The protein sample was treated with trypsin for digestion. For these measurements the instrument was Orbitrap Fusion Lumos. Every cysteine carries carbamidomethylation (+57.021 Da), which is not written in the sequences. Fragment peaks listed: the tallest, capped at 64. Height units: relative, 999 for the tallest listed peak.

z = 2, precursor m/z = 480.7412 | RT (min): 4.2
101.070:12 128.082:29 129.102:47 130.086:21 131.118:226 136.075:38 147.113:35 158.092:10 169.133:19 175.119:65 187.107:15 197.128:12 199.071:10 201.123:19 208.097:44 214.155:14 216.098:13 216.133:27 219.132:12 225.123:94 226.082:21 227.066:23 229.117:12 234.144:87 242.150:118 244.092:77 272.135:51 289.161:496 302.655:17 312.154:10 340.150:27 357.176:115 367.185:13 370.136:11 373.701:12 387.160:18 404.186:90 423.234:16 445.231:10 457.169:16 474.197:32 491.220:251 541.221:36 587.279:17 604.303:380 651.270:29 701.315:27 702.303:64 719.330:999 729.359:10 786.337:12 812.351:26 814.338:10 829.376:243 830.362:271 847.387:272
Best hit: IQDLSDNR
Chance of being right: 99%
Elemental formula: C38H65N13O16
Bonds covered: 7 of 7
Measured neutral mass: 959.468 Da
Order not shown by the fragments: none
Peak assignments: 719.330 -> y_6, 289.161 -> y_2, 604.303 -> y_5, 847.387 -> y_7, 830.362 -> y_7-NH3, 491.220 -> y_4, 829.376 -> y_7-H2O, 242.150 -> b_2, 357.176 -> b_3, 225.123 -> b_2-NH3, 404.186 -> y_3, 244.092 -> int. QD, 175.119 -> y_1, 702.303 -> y_6-NH3, 272.135 -> y_2-NH3, 474.197 -> y_4-NH3, 340.150 -> b_3-NH3, 701.315 -> y_6-H2O, 201.123 -> int. LS, 387.160 -> y_3-NH3, 587.279 -> y_5-NH3, 302.655 -> y_5++, 214.155 -> a_2, 216.098 -> int. QD-CO, 101.070 -> Imm-Q, 229.117 -> int. DL, 158.092 -> y_1-NH3